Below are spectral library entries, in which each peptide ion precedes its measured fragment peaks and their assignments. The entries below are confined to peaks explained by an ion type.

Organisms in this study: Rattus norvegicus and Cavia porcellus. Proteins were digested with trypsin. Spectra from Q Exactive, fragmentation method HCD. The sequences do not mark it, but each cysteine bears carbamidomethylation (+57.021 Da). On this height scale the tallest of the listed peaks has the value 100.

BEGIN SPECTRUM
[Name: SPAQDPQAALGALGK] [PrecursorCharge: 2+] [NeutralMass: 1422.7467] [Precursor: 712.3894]
m/z (Th) | int (%) | Annotation
101.072 | 31 | immonium Q
129.103 | 100 | y1-H2O
130.087 | 27 | y1-NH3
147.113 | 38 | y1
157.097 | 21 | a2
167.082 | 8 | b2-H2O
185.093 | 34 | b2
186.125 | 10 | y2-H2O
187.109 | 8 | y2-NH3
204.135 | 19 | y2
228.135 | 14 | a3
238.120 | 12 | b3-H2O
256.130 | 17 | b3
317.219 | 9 | y3
384.188 | 5 | b4
445.279 | 9 | y5
499.217 | 9 | b5
558.359 | 9 | y6
925.558 | 18 | y10
END SPECTRUM
Certainty: 0.99

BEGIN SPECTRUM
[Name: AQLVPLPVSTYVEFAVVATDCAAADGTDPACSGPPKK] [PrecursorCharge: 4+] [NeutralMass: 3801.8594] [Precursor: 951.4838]
m/z (Th) | int (%) | Annotation
266.151 | 5 | int PVS-H2O
270.182 | 3 | int AVV
284.162 | 5 | int PVS
303.113 | 5 | int CAA
310.213 | 4 | int LVP
313.188 | 71 | b3
323.209 | 9 | int PPK
341.220 | 7 | int QLV
347.103 | 5 | int DCA
348.157 | 4 | int EFA
376.191 | 3 | int VEF
377.113 | 3 | int TDC
384.262 | 9 | a4
407.266 | 10 | int VPLP
412.258 | 18 | b4
447.224 | 4 | int VEFA
448.151 | 3 | int ATDC
469.316 | 18 | y4
471.255 | 5 | y9++
526.339 | 11 | y5
548.278 | 4 | int PVSTY
595.345 | 3 | int PLPVST
613.372 | 11 | y6
622.396 | 8 | b6
647.344 | 8 | int PVSTYV
773.401 | 11 | y7
844.434 | 4 | y8
941.492 | 100 | y9
1044.969 | 3 | y21++
1056.522 | 10 | y10
1157.577 | 4 | y11
1214.590 | 31 | y12
1311.620 | 7 | y13-H2O
1329.615 | 22 | y13
1400.654 | 22 | y14
1471.693 | 13 | y15
1542.742 | 7 | y16
1702.776 | 3 | y17
1918.827 | 4 | y19
END SPECTRUM
Certainty: 0.99

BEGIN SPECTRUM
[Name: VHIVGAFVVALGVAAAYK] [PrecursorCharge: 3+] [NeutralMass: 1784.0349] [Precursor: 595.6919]
m/z (Th) | int (%) | Annotation
129.103 | 60 | y1-H2O
130.087 | 27 | y1-NH3
136.077 | 55 | immonium Y
147.114 | 36 | y1
214.118 | 7 | int AAA
228.136 | 19 | int VGA
237.137 | 27 | b2
242.152 | 19 | int ALG
299.174 | 14 | int GVAA
310.178 | 24 | y2
313.191 | 8 | int VAAA
341.222 | 10 | int IVGA
350.221 | 30 | b3
381.217 | 14 | y3
412.252 | 10 | b8++
449.289 | 7 | b4
452.256 | 16 | y4
523.292 | 18 | y5
577.352 | 35 | b6
622.356 | 9 | y6
679.386 | 58 | y7
724.421 | 100 | b7
792.460 | 11 | y8
793.467 | 11 | y8 isotope
823.490 | 64 | b8
863.499 | 15 | y9
END SPECTRUM
Certainty: 0.99

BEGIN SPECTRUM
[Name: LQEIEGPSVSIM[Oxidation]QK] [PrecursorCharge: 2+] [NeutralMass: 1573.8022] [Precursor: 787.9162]
m/z (Th) | int (%) | Annotation
129.103 | 65 | y1-H2O
130.087 | 19 | y1-NH3
147.114 | 39 | y1
225.125 | 45 | b2-NH3
242.115 | 14 | int GPS
242.152 | 100 | b2
258.147 | 20 | y2-NH3
266.116 | 11 | int EGP-H2O
275.173 | 10 | y2
284.127 | 14 | int EGP
343.201 | 11 | a3
353.185 | 25 | b3-H2O
354.169 | 19 | b3-NH3
358.213 | 20 | y3-CH4SO
371.196 | 79 | b3
422.210 | 39 | y3
558.333 | 25 | y5-CH4SO
622.328 | 37 | y5
790.424 | 45 | y7-H2O
898.511 | 27 | y9-CH4SO
905.488 | 15 | y8
962.504 | 19 | y9
1027.552 | 12 | y10-CH4SO
1091.550 | 11 | y10
END SPECTRUM
Certainty: 0.99

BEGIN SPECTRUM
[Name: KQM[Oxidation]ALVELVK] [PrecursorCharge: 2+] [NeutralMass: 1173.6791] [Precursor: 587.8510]
m/z (Th) | int (%) | Annotation
84.045 | 10 | immonium E-H2O
84.081 | 100 | immonium K-NH3
86.097 | 56 | immonium L/I
101.072 | 9 | immonium Q
101.108 | 6 | a1
102.056 | 13 | immonium E
129.103 | 80 | y1-H2O
130.087 | 41 | y1-NH3
147.113 | 48 | y1
228.171 | 5 | y2-H2O
239.152 | 7 | b2-H2O
240.135 | 9 | b2-NH3
246.182 | 19 | y2
257.161 | 5 | b2
284.197 | 2 | int ALV
332.165 | 6 | int M[Oxidation]AL
340.200 | 3 | b3-CH4SO
342.203 | 10 | int LVE
359.267 | 7 | y3
413.238 | 4 | int ALVE
431.232 | 2 | int M[Oxidation]ALV
455.288 | 3 | int LVEL
460.221 | 2 | int QM[Oxidation]AL
470.297 | 2 | y4-H2O
475.231 | 2 | b4
488.310 | 7 | y4
514.795 | 2 | b9++
524.320 | 3 | b5-CH4SO
571.296 | 3 | b5-NH3
623.385 | 2 | b6-CH4SO
659.392 | 2 | a6
687.390 | 8 | b6
700.460 | 2 | y6
752.429 | 5 | b7-CH4SO
771.502 | 4 | y7
799.407 | 2 | b7-NH3
816.429 | 9 | b7
854.537 | 5 | y8-CH4SO
865.511 | 3 | b8-CH4SO
918.538 | 2 | y8
929.516 | 2 | b8
END SPECTRUM
Certainty: 0.99